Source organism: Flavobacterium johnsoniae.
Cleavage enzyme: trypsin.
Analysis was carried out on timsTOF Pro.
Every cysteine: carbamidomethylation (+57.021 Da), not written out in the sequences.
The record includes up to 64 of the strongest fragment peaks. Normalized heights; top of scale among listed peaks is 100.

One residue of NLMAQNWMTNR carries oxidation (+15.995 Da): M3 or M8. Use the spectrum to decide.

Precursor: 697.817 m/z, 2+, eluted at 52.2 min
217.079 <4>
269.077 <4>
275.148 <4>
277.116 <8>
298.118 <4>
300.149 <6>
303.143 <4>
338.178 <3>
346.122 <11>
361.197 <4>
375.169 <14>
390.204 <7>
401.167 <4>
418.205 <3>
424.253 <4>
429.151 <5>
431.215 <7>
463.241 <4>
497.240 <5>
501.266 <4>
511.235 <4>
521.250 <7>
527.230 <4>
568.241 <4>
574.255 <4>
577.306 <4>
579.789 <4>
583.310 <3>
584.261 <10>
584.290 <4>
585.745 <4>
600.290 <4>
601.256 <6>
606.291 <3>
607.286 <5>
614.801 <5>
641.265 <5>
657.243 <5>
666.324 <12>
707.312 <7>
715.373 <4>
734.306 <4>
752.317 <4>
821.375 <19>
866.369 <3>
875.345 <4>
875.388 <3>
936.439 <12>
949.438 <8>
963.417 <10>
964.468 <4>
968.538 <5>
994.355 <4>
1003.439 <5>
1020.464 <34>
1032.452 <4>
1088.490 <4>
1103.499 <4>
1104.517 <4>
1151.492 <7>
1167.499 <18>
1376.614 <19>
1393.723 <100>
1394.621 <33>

M3 is the modified position, so the peptide reads NLM(+15.99)AQNWMTNR. Take b3 at 375.169, y6 at 821.375 and y8 at 1020.464: this evidence fits M3 and not M8.

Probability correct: 99%
Peak annotations:
ion	m/z
b3	375.169
y3	390.204
y4	521.250
b5	574.255
y9^2	584.261
y6	821.375
y7	949.438
y8-NH3	1003.439
y8	1020.464
y9-CH4SO	1103.499
y9	1167.499
p	1394.621